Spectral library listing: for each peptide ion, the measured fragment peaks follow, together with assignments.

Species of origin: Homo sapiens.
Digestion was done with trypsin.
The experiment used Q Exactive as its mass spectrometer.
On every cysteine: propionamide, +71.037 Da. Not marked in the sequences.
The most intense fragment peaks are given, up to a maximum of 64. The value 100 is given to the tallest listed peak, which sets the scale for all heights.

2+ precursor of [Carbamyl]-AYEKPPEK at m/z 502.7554
<peaks>
70.066;100.0 immonium P
70.987;8.7
72.081;15.2
74.060;8.0
84.045;22.2 immonium E-H2O
84.081;36.4 immonium K-NH3
86.097;32.2
87.055;13.6 a1
98.060;7.1
101.071;13.5
102.055;21.4 immonium E
110.071;61.2
115.050;11.8 b1
127.086;9.8
129.102;63.0 y1-H2O
130.086;19.7 y1-NH3
136.075;99.7 immonium Y
141.066;8.4
141.102;37.2
147.112;33.4 y1
155.081;7.6
158.092;5.9
169.097;26.1
171.112;8.7
175.118;20.9
187.144;7.0
200.139;10.7
207.112;44.7
226.154;9.5
227.065;7.3
235.107;18.0
240.134;10.8
244.165;48.3
247.144;5.8
253.093;14.0
258.144;6.8 y2-H2O
278.113;6.0 b2
279.976;15.3
323.208;6.0 int KPP
342.164;6.5
360.934;5.7
397.235;6.9
429.707;7.4 b7++
452.248;10.3 y4-H2O
470.259;61.1 y4
489.271;7.3
493.233;7.4
493.730;8.0
518.262;8.1 int YEKP
549.303;15.0
592.306;16.8
598.353;14.7 y5
604.304;9.9
606.301;6.2
695.402;13.4
727.394;8.7 y6
738.414;18.1
751.369;10.0
792.456;91.7
818.438;12.3
835.464;51.3
890.456;20.6 y7
945.459;11.8
961.501;13.5
</peaks>
Estimated probability: 90%

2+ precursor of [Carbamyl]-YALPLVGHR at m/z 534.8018
<peaks>
60.045;2.9
70.066;17.5 immonium P
72.081;19.8 immonium V
74.061;5.2
84.045;6.6
84.081;4.0
86.097;93.0 immonium L/I
87.056;3.4
88.040;2.1
102.055;4.2
104.053;3.2
110.071;18.9 immonium H
111.092;2.3
115.087;2.3
120.081;19.2
127.087;2.0
129.102;11.7
130.086;5.2
136.076;23.3 immonium Y
143.081;2.4
145.097;1.9
147.113;7.3
157.133;1.9
175.119;18.1 y1
179.081;19.2 a1
183.149;11.1 int LP-CO
185.092;2.9
185.165;2.2
187.144;4.3
197.129;2.1
199.180;9.6
201.123;9.4
207.076;73.1 b1
207.112;3.9
211.144;8.6 int LP
213.086;2.5
215.139;2.4
227.175;4.9
228.134;2.4
229.118;2.0
235.107;11.5
240.134;2.3
251.150;3.0
260.196;2.2
272.171;1.8
278.113;65.8 b2
312.176;2.0 y2
313.187;2.3
317.174;5.4
327.129;2.0
369.200;7.7 y3
391.196;3.4 b3
426.196;3.2
459.219;2.8
468.267;12.8 y4
500.356;3.0
581.350;6.9 y5
637.414;6.2
660.393;2.1
661.373;5.7 y6-NH3
678.403;100.0 y6
685.398;2.2
791.485;7.2 y7
862.524;2.6 y8
</peaks>
Estimated probability: 90%

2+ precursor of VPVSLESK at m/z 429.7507
<peaks>
55.055;3.7
60.045;6.4 immonium S
70.066;67.5 immonium P
72.081;58.0 immonium V
73.047;3.2
74.061;7.3
84.045;8.1 immonium E-H2O
84.081;29.2 immonium K-NH3
86.097;100.0 immonium L/I
88.040;7.0
91.058;24.2
102.055;9.6 immonium E
110.071;14.3
111.092;4.8
112.087;4.3
113.071;3.5
115.087;4.1
120.081;15.2
127.087;4.4
129.102;38.6 y1-H2O
130.086;15.1 y1-NH3
133.085;3.4
136.076;12.6
141.065;3.8
143.118;4.9
147.113;18.8 y1
157.097;4.0
157.133;6.1
159.076;3.9
167.055;18.4
169.133;29.4 a2
171.113;3.8
173.128;9.4 int SL-CO
175.119;18.3
183.149;5.6
185.092;3.1
185.165;4.9
197.128;39.9 b2
199.180;13.5
201.123;10.8 int SL
204.134;7.6
211.143;3.5
215.139;10.1
225.043;3.9
225.122;9.2
231.133;3.4
234.144;15.8 y2
244.165;4.1
251.153;4.5
258.145;13.4
273.155;3.4
274.187;4.2
288.203;3.3
309.154;3.2
341.018;4.9
342.996;3.2
359.028;85.6
472.276;3.2
501.303;17.9
563.303;25.5 y5
616.329;3.5
633.284;8.4
662.371;16.2 y6
759.421;68.0 y7
</peaks>
Estimated probability: 98%

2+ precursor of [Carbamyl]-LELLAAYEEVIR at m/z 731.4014
<peaks>
56.050;1.8
70.066;14.8
72.081;37.9 immonium V
74.061;1.9
84.045;5.6 immonium E-H2O
84.081;4.6
86.097;100.0 immonium L/I
101.071;5.8
102.055;7.2 immonium E
104.053;6.5
109.102;2.0
110.072;4.9
120.081;32.7
128.108;2.1
129.102;24.4 a1
130.086;2.0
136.076;12.5 immonium Y
147.113;7.4
157.097;45.5 b1
173.129;9.8
175.119;18.1 y1
185.128;2.3 int LA
185.165;2.3 int VI-CO
187.145;2.1
191.082;4.8
197.129;1.7
199.181;7.4 int LL-CO
200.139;1.9
201.123;9.7 int EV-CO
204.134;5.7
213.161;3.0 int VI
215.139;7.1 int EL-CO
219.149;2.1
227.103;2.1
227.176;6.2 int LL
229.119;6.5 int EV
240.133;2.5
242.149;2.3
243.134;10.3 int EL
258.109;1.6
258.144;1.9 a2
286.140;85.7 b2
287.175;1.8
288.203;7.6 y2
298.212;2.1 int LLA
300.154;5.2
319.161;8.9
356.216;2.5 int ELL
358.161;1.8 int EEV
371.230;11.6 a3
380.305;1.9
387.271;5.4 y3
399.223;52.3 b3
503.282;6.3
512.308;19.3 b4
516.315;6.4 y4
577.343;2.1
583.345;10.8 b5
645.354;4.0 y5
808.414;9.9 y6
868.026;2.0
879.449;10.0 y7
950.493;12.5 y8
1066.659;2.2
</peaks>
Estimated probability: 90%